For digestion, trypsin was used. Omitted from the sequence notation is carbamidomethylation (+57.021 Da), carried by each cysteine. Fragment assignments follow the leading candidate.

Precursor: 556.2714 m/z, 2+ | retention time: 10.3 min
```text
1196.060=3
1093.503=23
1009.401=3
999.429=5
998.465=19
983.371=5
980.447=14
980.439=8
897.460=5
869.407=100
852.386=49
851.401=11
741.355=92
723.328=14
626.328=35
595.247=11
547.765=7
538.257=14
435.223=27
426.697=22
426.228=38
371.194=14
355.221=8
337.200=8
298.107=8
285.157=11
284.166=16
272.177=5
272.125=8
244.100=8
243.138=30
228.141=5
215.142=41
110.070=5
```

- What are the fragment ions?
  284.166  y2 +HK
626.328  y6
741.355  y7 +D
869.407  y8 +Q
998.465  y9 +E
243.138  b2 +LE
371.194  b3 +Q
337.200  y3-H2O
538.257  y5-NH3
851.401  y8-H2O
852.386  y8-NH3
426.697  y8-NH3²⁺
980.447  y9-H2O
215.142  a2
547.765  p-NH3²⁺
272.125  int. AEA
110.070  immonium H

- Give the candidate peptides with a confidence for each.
  * LEQDAEAAHK | 0.99

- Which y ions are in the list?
  y2, y6, y7, y8 and y9.

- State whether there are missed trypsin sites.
  None present.

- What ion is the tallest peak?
  m/z 869.407 is due to y8, that is, the last 8 residues (QDAEAAHK), charge 1+.

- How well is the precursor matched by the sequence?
  Theoretical m/z 556.2726; mass error -2.1 ppm.